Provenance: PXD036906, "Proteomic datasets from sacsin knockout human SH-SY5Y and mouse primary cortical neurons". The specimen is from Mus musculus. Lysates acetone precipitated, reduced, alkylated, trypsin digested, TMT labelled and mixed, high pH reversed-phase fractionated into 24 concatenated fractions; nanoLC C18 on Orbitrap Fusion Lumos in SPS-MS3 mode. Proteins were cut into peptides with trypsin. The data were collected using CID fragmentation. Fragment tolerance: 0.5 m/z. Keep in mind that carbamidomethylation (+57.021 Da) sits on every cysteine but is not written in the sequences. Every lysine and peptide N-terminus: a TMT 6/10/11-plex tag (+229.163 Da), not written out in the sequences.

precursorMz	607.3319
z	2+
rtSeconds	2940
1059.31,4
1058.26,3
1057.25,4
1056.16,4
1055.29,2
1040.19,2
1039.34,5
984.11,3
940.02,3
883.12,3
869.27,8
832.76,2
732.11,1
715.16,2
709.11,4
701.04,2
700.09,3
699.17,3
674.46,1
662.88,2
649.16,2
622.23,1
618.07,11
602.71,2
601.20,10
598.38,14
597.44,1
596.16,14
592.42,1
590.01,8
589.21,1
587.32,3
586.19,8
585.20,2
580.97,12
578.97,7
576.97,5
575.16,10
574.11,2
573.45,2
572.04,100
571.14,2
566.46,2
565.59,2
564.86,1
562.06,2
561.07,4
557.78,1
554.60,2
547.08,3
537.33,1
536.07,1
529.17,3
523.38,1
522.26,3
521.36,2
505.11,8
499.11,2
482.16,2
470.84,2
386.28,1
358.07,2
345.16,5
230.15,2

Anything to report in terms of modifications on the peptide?
No reportable modification.

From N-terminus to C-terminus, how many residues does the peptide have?
It contains 9 residues.

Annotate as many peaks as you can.
b1 (345.16), b2 (505.11), a3 (590.01), y6 (596.16), parent-H2O 2+ (598.38), b3-NH3 (601.20), b3 (618.07), y7 (709.11), b4 (715.16), y8 (869.27), b6 (883.12), b8 (1039.34), b8 13C (1040.19)

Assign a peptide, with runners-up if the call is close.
{"DCLPPAGVR": "99%"}

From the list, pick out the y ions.
y6, y7 and y8.

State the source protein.
Exocyst complex component 2 (Exoc2, Q9D4H1), residues 788 to 796.

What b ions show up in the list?
b1, b2, b3, b4, b6 and b8.